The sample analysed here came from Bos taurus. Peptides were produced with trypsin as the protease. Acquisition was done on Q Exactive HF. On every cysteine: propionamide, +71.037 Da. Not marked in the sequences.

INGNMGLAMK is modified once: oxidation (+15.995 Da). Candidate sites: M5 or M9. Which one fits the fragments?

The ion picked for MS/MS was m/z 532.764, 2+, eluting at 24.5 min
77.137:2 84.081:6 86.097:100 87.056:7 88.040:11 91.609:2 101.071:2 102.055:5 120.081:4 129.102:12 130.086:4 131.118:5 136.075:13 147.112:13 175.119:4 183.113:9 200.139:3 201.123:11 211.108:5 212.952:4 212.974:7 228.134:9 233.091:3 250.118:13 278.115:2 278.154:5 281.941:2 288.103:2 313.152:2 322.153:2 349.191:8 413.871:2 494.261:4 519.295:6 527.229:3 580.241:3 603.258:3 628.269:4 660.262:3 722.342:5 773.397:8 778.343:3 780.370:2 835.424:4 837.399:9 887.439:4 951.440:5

The modified site is M5, giving INGNM(ox)GLAMK. The assignment to M5 agrees with y2 at 278.154, y3 at 349.191 and y5 at 519.295, while the assignment to M9 does not.

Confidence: near certain
Fragment assignments:
  84.081 immonium K-17
  86.097 immonium L/I
  87.056 immonium N
  129.102 y1-18
  130.086 y1-17
  147.112 y1
  200.139 a2
  211.108 b2-17
  228.134 b2
  278.154 y2
  349.191 y3
  519.295 y5
  603.258 b6
  773.397 y8-64
  780.370 y7
  837.399 y8
  887.439 y9-64
  951.440 y9